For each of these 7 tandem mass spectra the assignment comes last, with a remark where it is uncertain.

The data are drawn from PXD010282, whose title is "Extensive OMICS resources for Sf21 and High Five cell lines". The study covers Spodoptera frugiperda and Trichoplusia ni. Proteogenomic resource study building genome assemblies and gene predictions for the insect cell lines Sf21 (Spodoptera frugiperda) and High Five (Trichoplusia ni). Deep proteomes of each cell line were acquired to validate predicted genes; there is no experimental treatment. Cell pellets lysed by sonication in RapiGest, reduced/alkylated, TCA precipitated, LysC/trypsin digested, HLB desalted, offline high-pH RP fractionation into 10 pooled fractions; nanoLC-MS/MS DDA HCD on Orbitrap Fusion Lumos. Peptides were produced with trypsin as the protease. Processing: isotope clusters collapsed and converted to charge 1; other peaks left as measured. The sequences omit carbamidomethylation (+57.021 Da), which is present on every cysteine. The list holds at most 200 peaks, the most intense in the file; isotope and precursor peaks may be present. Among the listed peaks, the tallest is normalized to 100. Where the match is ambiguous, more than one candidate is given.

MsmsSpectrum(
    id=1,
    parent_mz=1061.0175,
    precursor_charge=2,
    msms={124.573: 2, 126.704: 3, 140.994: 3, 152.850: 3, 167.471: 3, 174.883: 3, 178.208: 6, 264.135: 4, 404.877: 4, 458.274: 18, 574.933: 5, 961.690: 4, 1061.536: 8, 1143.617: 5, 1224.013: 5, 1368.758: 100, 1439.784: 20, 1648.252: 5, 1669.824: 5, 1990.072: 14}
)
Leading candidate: QYCTEAPQGTALLTEPVSR, probability 0.60; else another sequence or form, probability 0.40
What each peak is:
a2: 264.135
y4: 458.274
y11: 1143.617
y13: 1368.758
y14: 1439.784

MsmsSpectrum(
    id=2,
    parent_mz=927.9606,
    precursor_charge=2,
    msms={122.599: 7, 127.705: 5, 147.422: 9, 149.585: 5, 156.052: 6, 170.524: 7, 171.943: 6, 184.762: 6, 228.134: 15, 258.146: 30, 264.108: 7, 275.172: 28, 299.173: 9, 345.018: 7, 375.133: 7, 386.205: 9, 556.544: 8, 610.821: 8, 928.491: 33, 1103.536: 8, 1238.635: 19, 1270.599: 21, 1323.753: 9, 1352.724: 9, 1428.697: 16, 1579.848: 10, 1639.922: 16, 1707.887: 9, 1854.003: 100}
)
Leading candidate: INAQSACQELHSQIQK, probability 0.90
Bonds covered: 4 of 15 | From protein: Protein MIX23 (LOC113500741, A0A7E5W9W2) | Protein positions: 40-55
What each peak is:
b2: 228.134
y2-NH3: 258.146
y2: 275.172
b3: 299.173
y12: 1428.697

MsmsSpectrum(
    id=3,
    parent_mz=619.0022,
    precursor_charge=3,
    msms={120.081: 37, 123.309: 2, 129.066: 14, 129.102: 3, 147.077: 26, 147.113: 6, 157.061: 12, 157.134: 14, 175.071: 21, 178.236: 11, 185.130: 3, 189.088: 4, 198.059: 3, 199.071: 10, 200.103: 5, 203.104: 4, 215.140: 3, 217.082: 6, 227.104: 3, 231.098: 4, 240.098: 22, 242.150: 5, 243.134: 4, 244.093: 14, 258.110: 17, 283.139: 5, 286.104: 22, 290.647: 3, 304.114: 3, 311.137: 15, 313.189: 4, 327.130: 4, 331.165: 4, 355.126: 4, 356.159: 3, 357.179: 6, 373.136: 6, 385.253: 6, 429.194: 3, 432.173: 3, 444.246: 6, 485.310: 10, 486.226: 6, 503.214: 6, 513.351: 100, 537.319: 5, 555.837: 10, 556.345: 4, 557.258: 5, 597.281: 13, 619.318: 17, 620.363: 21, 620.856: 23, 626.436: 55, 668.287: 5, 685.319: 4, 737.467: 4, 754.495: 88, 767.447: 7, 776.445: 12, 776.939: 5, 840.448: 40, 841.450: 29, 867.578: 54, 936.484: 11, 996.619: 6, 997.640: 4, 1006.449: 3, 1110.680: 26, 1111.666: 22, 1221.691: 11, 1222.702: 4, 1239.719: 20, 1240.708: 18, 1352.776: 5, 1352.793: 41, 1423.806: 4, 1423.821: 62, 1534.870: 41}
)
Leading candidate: SSEQAIENEIQLPLRK, probability 0.99
Bonds covered: 12 of 15 | From protein: Damage-control phosphatase ARMT1 (LOC113505543, A0A7E5WTF8) | Protein positions: 55-70
What each peak is:
y1-H2O: 129.102
a2: 147.077
y1: 147.113
b2-H2O: 157.061
AI-CO internal: 157.134
b2: 175.071
AI internal: 185.130
SE-CO internal: 189.088
SE-H2O internal: 199.071
QA internal: 200.103
IE-CO internal: 215.140
SE internal: 217.082
EQ-H2O internal: 240.098
IQ internal: 242.150
IE internal: 243.134
EN internal: 244.093
EQ internal: 258.110
b3-H2O: 286.104
b3: 304.114
QAI internal: 313.189
ENE-H2O internal: 355.126
IEN internal: 357.179
ENE internal: 373.136
b4: 432.173
b5: 503.214
y4: 513.351
y9 2+: 555.837
y5: 626.436
y6-NH3: 737.467
y6: 754.495
y13-H2O 2+: 767.447
y13 2+: 776.445
y7: 867.578
y8: 996.619
y10-H2O: 1221.691
y10-H2O 13C: 1222.702
y10: 1239.719
y11: 1352.793
y12: 1423.821
y13-NH3: 1534.870

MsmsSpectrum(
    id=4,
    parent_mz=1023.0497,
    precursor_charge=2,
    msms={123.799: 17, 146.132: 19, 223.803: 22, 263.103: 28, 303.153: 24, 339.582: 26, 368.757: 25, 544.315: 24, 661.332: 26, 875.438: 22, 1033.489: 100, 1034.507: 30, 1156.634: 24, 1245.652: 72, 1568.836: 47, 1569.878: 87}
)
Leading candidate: FDTLPILLVSAVDEATANR, probability 0.90
Bonds covered: 6 of 18 | From protein: Uncharacterized protein LOC113501381 (LOC113501381, A0A7E5WCE1) | Protein positions: 4-22
What each peak is:
b2: 263.103
y6: 661.332
y8: 875.438
y10: 1033.489
y12: 1245.652
y15: 1568.836

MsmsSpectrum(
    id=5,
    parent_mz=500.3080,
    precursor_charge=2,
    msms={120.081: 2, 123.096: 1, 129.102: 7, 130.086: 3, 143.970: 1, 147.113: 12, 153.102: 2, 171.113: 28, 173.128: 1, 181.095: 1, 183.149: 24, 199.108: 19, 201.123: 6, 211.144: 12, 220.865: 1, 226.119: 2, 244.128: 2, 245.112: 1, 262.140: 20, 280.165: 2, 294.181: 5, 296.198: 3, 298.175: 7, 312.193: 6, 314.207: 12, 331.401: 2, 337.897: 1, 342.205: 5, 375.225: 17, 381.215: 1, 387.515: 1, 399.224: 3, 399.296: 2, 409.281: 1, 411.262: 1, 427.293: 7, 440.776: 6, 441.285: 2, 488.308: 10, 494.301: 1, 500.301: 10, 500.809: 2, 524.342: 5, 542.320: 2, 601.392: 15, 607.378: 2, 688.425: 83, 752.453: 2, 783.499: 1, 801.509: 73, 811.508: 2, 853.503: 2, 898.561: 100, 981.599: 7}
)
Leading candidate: TPLSLLLDK, probability 0.99
Bonds covered: 8 of 8 | From protein: Protein male-specific lethal-3 (LOC113499638, A0A7E5W5R2) | Protein positions: 452-460
What each peak is:
y1-H2O: 129.102
y1-NH3: 130.086
y1: 147.113
a2: 171.113
LS-CO internal: 173.128
b2-H2O: 181.095
PL-CO internal: 183.149
b2: 199.108
LS internal: 201.123
PL internal: 211.144
y2-H2O: 244.128
y2-NH3: 245.112
y2: 262.140
PLS-H2O internal: 280.165
b3-H2O: 294.181
LSL-H2O internal: 296.198
PLS internal: 298.175
b3: 312.193
LSL internal: 314.207
LLD internal: 342.205
y3: 375.225
b4-H2O: 381.215
b4: 399.224
PLSL internal: 411.262
LSLL internal: 427.293
y8-H2O 2+: 440.776
y4: 488.308
b5-H2O: 494.301
PLSLL internal: 524.342
y5: 601.392
b6-H2O: 607.378
y6: 688.425
y7-H2O: 783.499
y7: 801.509
b8: 853.503
y8: 898.561

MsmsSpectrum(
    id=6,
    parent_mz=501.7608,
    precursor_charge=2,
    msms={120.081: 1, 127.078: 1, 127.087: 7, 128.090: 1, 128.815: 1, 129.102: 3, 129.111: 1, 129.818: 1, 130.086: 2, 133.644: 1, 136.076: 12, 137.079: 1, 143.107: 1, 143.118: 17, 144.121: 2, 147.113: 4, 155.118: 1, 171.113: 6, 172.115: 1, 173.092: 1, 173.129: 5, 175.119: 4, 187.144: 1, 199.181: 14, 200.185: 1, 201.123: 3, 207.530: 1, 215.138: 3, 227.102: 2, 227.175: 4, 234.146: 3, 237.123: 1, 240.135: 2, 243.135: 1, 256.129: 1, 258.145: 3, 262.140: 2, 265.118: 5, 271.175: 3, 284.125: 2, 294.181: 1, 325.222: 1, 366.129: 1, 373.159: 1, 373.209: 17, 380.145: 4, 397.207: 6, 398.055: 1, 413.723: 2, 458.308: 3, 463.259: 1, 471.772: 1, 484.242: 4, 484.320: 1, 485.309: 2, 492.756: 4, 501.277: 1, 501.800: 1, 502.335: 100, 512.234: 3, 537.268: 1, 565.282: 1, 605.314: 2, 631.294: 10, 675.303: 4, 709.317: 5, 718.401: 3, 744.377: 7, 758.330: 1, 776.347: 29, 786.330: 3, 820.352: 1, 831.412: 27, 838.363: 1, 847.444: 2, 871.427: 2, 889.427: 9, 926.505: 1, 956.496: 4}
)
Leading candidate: ILTYDYSK, probability 0.99
Bonds covered: 7 of 7 | From protein: Uncharacterized protein LOC113498483 isoform X1 (LOC113498483, A0A7E5W108) | Protein positions: 645-652
What each peak is:
y1-H2O: 129.102
y1-NH3: 130.086
imm. Y: 136.076
imm. Y 13C: 137.079
y1: 147.113
a2: 199.181
a2 13C: 200.185
b2: 227.175
y2: 234.146
DYS internal: 366.129
TYD internal: 380.145
y3: 397.207
parent-H2O 2+: 492.756
y4: 512.234
y5: 675.303
y6-H2O: 758.330
y6: 776.347
y7-H2O: 871.427
y7: 889.427

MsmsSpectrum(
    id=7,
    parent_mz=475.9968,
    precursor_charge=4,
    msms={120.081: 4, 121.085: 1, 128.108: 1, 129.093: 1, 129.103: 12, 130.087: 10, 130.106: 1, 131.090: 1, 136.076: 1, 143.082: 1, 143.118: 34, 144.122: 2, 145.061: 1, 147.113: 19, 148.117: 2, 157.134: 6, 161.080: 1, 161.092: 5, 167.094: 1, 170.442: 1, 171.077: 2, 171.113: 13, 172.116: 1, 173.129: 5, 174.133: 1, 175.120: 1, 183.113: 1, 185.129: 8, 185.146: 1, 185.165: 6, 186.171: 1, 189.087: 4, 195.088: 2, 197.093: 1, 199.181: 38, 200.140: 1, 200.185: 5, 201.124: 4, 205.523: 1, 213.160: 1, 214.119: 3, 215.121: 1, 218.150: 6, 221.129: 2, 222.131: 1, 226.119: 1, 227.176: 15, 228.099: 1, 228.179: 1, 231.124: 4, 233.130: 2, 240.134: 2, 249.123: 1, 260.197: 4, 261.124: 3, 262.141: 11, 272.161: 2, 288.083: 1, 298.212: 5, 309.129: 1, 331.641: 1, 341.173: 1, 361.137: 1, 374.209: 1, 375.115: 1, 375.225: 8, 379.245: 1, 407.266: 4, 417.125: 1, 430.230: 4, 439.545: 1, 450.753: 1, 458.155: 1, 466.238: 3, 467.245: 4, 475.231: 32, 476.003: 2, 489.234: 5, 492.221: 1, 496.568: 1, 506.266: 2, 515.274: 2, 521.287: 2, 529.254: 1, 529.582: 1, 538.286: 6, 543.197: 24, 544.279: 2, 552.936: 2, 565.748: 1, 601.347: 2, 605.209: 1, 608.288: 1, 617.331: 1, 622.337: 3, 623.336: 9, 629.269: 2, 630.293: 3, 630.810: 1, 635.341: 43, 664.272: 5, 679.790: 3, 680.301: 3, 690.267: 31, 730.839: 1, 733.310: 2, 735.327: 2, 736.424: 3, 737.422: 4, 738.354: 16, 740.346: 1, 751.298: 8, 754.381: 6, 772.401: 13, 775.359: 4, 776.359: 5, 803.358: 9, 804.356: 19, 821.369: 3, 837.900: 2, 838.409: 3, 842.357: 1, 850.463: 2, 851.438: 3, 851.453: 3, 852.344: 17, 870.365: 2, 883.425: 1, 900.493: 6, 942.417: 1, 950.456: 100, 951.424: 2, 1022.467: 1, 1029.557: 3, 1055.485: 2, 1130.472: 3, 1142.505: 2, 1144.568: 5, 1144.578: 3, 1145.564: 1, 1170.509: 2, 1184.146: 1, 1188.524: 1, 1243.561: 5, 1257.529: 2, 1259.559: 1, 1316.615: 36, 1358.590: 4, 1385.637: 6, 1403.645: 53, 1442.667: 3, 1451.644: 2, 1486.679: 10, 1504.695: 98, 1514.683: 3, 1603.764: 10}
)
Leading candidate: LLAVTSGDDEKHPYLDK, probability 0.99
Bonds covered: 14 of 16 | From protein: Phosphatidylinositol-3-phosphatase SAC1 (LOC113494355, A0A7E5VJJ6) | Protein positions: 415-431
What each peak is:
y1-H2O: 129.103
y1-NH3: 130.087
y1-H2O 13C: 130.106
y1-NH3 13C: 131.090
imm. Y: 136.076
AV-CO internal: 143.118
AV-CO internal 13C: 144.122
SG internal: 145.061
y1: 147.113
y1 13C: 148.117
LA-CO internal: 157.134
TS-CO internal: 161.092
TS-H2O internal: 171.077
AV internal: 171.113
AV internal 13C: 172.116
VT-CO internal: 173.129
VT-CO internal 13C: 174.133
VT-H2O internal: 183.113
LA internal: 185.129
TS internal: 189.087
a2: 199.181
a2 13C: 200.185
VT internal: 201.124
b2: 227.176
b2 13C: 228.179
PY-CO internal: 233.130
PY internal: 261.124
y2: 262.141
AVT internal: 272.161
GDD internal: 288.083
b3: 298.212
TSGD internal: 361.137
PYL internal: 374.209
SGDD internal: 375.115
y3: 375.225
GDDE internal: 417.125
y11 3+: 439.545
y7 2+: 450.753
PYLD internal: 489.234
y8-H2O 2+: 506.266
y8 2+: 515.274
y4: 538.286
y5-H2O: 617.331
y5: 635.341
y6: 772.401
y15 2+: 837.900
y15 2+ 13C: 838.409
y7: 900.493
y9: 1144.568
y9 13C: 1145.564
y11: 1316.615
y12-H2O: 1385.637
y12: 1403.645
y13-H2O: 1486.679
y13: 1504.695
y14: 1603.764